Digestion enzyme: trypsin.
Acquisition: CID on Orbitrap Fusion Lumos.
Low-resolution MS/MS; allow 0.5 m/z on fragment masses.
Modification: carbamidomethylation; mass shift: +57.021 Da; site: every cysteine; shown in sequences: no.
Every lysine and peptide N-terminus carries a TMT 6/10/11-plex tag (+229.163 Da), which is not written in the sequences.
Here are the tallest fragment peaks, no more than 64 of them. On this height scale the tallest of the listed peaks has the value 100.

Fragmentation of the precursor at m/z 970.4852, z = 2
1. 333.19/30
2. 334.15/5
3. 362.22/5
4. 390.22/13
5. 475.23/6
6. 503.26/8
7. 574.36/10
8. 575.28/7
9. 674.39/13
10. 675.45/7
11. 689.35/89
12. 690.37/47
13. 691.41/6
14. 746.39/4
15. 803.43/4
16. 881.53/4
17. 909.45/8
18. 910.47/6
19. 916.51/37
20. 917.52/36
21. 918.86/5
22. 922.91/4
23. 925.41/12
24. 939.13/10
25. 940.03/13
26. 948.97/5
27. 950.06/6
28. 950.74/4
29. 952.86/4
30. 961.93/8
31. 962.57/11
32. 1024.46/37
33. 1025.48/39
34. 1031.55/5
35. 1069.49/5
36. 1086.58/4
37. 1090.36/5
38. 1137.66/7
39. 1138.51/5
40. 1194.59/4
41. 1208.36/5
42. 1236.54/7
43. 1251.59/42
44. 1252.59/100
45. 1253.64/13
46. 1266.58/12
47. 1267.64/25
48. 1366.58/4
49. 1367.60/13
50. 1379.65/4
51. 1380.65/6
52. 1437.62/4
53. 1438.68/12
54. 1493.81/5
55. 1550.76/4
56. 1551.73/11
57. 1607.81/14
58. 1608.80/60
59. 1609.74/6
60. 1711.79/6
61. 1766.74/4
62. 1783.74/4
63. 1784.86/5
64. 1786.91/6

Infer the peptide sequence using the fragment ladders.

In neutral form, the 2+ precursor at m/z 970.4852 has a mass of 1938.956 Da.

y series | from C-terminus | start H2O + H+ (19.018):
y 333.19: +314.17 = tentatively Q + W, order unknown
y 674.39: +341.20 = an unread stretch
y 803.43: +129.04 = E
y 916.51: +113.08 = L/I
y 1031.55: +115.04 = D
y 1194.59: +163.04 = Y
y 1251.59: +57.00 = G
y 1366.58: +114.99 = D
y 1437.62: +71.04 = A
y 1550.76: +113.14 = L/I
The last y ion falls 389.20 short of MH+, which corresponds to C(+57.02) with the terminal +229.16

b series, N-terminal end first, starting from the mass of a proton (1.007):
b1 390.22: +389.21 = C(+57.02) with the terminal +229.16
b2 503.26: +113.04 = L/I
b3 574.36: +71.10 = A
b4 689.35: +114.99 = D
b5 746.39: +57.04 = G
b6 909.45: +163.06 = Y
b7 1024.46: +115.01 = D
b8 1137.66: +113.20 = L/I
b9 1266.58: +128.92 = E
b10 1379.65: +113.07 = L/I
b12 1607.81: +228.16 = tentatively D + L/I, or E + V, or M + P, or N + N, order unknown
Last b ion to whole peptide (MH+, less water): 314.14 = tentatively Q + W, order unknown

Combined: CLADGYDLEL<gap 228.16><gap 314.17>. These steps give only the mass of each gap. Read L as L or I.

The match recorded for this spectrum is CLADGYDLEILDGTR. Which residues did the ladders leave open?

LD accounts for the 228.16 gap (calc. 228.111).
GTR accounts for the 314.17 gap (calc. 314.170).
The whole peptide comes to 1938.956 Da, against 1938.956 measured.

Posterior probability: 99%
Peak identities: b4 at 689.35, b4 13C at 690.37, y11 at 1251.59, y8 at 916.51, b7 at 1024.46, y3 at 333.19, b12 at 1607.81, y6 at 674.39, b1 at 390.22, b9 at 1266.58, b3 at 574.36, b6 at 909.45, b2 at 503.26, b8 at 1137.66, y6 13C at 675.45, a2 at 475.23, b8 13C at 1138.51, y9 at 1031.55, a1 at 362.22, a6 at 881.53, y12 at 1366.58, y14 at 1550.76, y13 at 1437.62, b5 at 746.39, y7 at 803.43, b10 at 1379.65, y10 at 1194.59